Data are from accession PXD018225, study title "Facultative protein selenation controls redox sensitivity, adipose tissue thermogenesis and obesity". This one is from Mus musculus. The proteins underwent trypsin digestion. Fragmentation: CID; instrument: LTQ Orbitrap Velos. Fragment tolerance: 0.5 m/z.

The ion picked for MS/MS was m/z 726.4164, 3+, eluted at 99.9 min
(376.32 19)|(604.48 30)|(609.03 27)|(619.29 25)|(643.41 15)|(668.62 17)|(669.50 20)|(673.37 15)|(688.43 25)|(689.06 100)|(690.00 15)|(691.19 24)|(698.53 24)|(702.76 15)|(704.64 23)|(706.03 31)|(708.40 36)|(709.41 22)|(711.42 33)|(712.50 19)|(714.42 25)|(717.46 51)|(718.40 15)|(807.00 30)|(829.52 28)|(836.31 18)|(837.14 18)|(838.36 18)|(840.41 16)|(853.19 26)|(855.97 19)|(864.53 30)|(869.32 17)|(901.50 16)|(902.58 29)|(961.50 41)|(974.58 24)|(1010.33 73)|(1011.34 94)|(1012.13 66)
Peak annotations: 376.32 y1 | 853.19 y11(2+) | 902.58 y12(2+) | 604.48 b4 | 717.46 b5 | 901.50 b13(2+) | 609.03 y7(2+) or b9(2+) | 864.53 y4 or b6 | 961.50 y5 or b7 | 718.40 b5 iso1
Suggested sequence: (+229.16)-GSVMLFPVRPC(+125.05)LFK(+229.16) [favoured]
Precursor neutral mass: 2176.227 Da